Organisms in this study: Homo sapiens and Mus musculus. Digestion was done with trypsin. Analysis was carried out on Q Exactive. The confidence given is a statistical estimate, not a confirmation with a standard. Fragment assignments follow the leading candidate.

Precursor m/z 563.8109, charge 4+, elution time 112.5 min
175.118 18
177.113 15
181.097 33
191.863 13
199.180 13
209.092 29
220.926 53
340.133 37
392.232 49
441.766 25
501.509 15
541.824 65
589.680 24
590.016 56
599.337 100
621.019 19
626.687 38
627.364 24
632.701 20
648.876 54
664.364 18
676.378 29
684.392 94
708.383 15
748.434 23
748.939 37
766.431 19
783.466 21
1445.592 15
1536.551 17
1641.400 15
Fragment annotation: [(175.118, "y1"), (783.466, "y7"), (392.232, "y7^2"), (441.766, "y8^2"), (541.824, "y10^2"), (599.337, "y11^2"), (648.876, "y12^2"), (684.392, "y13^2"), (748.434, "y14^2"), (589.680, "y17^3"), (708.383, "y20^3"), (766.431, "y7-NH3"), (209.092, "b2-H2O"), (340.133, "b3-H2O"), (748.939, "y14^2 13C")]
Proposed peptides: {"EPMQTGIKAVDSLVPIGRGQR": 0.50, "EPMQTGLKAVDSLVPIGRGQR": 0.50}